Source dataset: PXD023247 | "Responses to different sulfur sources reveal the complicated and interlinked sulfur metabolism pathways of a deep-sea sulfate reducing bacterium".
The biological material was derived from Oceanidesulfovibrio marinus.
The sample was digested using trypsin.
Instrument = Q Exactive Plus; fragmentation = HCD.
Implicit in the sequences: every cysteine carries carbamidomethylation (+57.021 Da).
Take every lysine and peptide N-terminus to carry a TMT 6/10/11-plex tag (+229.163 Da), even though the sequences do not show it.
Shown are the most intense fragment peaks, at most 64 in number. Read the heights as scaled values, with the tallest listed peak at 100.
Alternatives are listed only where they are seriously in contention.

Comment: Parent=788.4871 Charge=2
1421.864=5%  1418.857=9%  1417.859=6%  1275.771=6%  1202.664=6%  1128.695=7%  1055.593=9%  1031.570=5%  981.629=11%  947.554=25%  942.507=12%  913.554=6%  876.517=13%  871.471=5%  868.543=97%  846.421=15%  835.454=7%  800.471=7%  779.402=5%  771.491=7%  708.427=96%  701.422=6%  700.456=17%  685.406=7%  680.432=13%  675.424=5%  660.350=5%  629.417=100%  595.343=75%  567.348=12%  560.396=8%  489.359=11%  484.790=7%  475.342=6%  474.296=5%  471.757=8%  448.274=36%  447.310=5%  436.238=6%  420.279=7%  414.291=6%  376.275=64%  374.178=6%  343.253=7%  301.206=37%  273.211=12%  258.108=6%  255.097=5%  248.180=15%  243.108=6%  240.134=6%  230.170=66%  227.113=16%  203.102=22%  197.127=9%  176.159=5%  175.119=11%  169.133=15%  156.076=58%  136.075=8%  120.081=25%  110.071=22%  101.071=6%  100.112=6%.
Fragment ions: 376.275 y1, 475.342 y2, 629.417 y4, 700.456 y5, 771.491 y6, 868.543 y7, 981.629 y8, 1128.695 y9, 1275.771 y10, 301.206 b1, 448.274 b2, 595.343 b3, 708.427 b4, 876.517 b6, 947.554 b7, 273.211 a1, 420.279 a2, 567.348 a3, 680.432 a4, 240.134 internal PAA, 120.081 immonium F, 230.170 intact tag
First choice: AFFLPAAPGVK
Probability: 0.99
Molecular formula: C72[13C]8H124N14[15N]2O16; Monoisotopic mass: 1574.9590 Da; Precursor error: +0.4 ppm; Bond coverage: 9 of 10; Protein match: Monovalent cation/H+ antiporter subunit D family protein (DQK91_03450, A0A6P1ZJE5); Protein positions: 442-452; Protein's organism: Oceanidesulfovibrio marinus; Observed mass: 1574.960 Da; Order not shown by the fragments: P8-G9